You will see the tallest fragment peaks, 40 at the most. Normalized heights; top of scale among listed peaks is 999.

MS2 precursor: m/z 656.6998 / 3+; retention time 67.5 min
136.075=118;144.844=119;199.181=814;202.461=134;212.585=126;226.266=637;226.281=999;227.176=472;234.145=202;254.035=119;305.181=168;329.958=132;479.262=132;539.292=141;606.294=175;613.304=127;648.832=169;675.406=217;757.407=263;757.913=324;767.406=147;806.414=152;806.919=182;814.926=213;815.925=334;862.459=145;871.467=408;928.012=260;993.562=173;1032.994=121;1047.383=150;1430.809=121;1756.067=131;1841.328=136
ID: LLIN(+0.98)GRPIDYHTGVIASK
Posterior probability: 0.40
Competing matches: none
Precursor neutral mass: 1967.078 Da
Fragment matches:
* 234.145 = y2 +SK
* 305.181 = y3 +A
* 675.406 = y7
* 757.407 = y14^2
* 814.926 = y15^2 +N(+0.98)
* 871.467 = y16^2 +I
* 928.012 = y17^2 +L
* 227.176 = b2 +LL
* 993.562 = b9
* 479.262 = y9-H2O^2
* 806.414 = y15-NH3^2
* 862.459 = y16-H2O^2
* 767.406 = b14-NH3^2
* 199.181 = a2
* 136.075 = imm Y
* 757.913 = y14^2 13C
* 806.919 = y15-NH3^2 13C

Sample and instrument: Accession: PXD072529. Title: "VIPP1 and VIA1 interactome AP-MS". The study covers Synechocystis sp. PCC 6803 and Chlamydomonas reinhardtii. Conditions of this sample: extract: co-immunoprecipitation eluate, in-gel trypsin digest. The proteins had been digested by trypsin. Fragmentation was carried out by HCD.